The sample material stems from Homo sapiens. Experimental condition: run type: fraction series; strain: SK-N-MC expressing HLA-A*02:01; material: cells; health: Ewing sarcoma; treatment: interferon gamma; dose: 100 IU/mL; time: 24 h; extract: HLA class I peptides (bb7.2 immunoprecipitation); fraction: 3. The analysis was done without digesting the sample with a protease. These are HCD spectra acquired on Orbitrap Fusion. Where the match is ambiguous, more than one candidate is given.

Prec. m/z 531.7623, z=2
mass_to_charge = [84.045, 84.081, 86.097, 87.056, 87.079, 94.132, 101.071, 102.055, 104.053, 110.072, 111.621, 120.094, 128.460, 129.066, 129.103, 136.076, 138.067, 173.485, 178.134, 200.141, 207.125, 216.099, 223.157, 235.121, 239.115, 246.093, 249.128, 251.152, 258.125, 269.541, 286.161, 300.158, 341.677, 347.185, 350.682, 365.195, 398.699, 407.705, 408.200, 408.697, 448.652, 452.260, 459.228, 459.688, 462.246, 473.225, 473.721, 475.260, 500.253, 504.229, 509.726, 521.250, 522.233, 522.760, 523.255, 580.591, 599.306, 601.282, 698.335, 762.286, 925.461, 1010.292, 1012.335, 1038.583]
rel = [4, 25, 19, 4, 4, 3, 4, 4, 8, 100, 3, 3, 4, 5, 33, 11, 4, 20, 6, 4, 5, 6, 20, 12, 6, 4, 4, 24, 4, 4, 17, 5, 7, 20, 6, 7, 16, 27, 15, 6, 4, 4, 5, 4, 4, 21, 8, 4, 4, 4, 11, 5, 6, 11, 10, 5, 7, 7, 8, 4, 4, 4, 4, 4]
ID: HLNPHTNMV
Posterior probability: 0.99
Also possible: none
Calculated monoisotopic mass: 1061.5076 Da
Precursor mass error: +2.3 ppm
Intensity explained: 59%
Bonds covered: 8 of 8
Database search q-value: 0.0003
Neutral mass: 1061.510 Da
Residues the ladder does not order: none
Peak annotations: 249.128: y2, 601.282: y5, 698.335: y6, 925.461: y8, 251.152: b2, 365.195: b3, 462.246: b4, 599.306: b5, 300.158: b5^2+, 350.682: b6^2+, 407.705: b7^2+, 473.225: b8^2+, 347.185: b3-H2O, 341.677: b6-H2O^2+, 398.699: b7-H2O^2+, 223.157: a2, 522.760: parent-H2O^2+, 523.255: parent-NH3^2+, 207.125: int. PH-CO, 216.099: int. TN, 235.121: int. PH, 239.115: int. HT, 246.093: int. NM, 86.097: imm L/I, 87.056: imm N, 104.053: imm M, 110.072: imm H